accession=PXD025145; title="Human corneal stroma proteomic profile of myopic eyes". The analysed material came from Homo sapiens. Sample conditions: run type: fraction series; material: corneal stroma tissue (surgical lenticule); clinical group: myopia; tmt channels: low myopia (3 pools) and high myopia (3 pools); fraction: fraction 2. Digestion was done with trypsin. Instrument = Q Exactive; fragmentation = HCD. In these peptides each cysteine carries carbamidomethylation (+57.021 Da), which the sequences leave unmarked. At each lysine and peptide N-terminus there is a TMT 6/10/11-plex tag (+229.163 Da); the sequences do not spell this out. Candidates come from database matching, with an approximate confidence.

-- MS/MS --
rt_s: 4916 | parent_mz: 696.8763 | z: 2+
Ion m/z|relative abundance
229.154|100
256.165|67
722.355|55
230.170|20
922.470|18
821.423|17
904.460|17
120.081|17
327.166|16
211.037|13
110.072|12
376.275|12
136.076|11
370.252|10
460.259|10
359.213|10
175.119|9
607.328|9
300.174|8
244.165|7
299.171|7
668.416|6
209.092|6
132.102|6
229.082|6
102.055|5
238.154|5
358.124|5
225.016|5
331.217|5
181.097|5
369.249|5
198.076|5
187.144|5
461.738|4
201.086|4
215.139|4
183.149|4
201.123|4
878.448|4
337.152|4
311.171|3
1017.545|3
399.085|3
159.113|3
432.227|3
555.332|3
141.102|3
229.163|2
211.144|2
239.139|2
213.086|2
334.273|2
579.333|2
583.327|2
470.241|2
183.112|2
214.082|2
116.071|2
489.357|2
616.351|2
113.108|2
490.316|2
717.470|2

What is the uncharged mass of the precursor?
1391.738 Da, found by subtracting 1.00728 from the m/z and multiplying the difference by 2.

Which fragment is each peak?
{"132.102": "y1", "229.154": "y2", "359.213": "b1", "460.259": "b2", "607.328": "b3", "722.355": "b4", "821.423": "b5", "922.470": "b6", "211.144": "y2-H2O", "904.460": "b6-H2O", "1017.545": "b7-H2O", "331.217": "a1", "579.333": "a3", "183.112": "internal VT-H2O", "187.144": "internal TL-CO", "201.123": "internal VT", "215.139": "internal TL", "102.055": "immonium E", "120.081": "immonium F", "230.170": "cleaved tag"}

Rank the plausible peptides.
#1 ETFDVTLEPL, near certain

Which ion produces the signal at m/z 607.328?
Ion: b3. m/z: 607.328. Corresponds to the first 3 residues (ETF), charge 1+.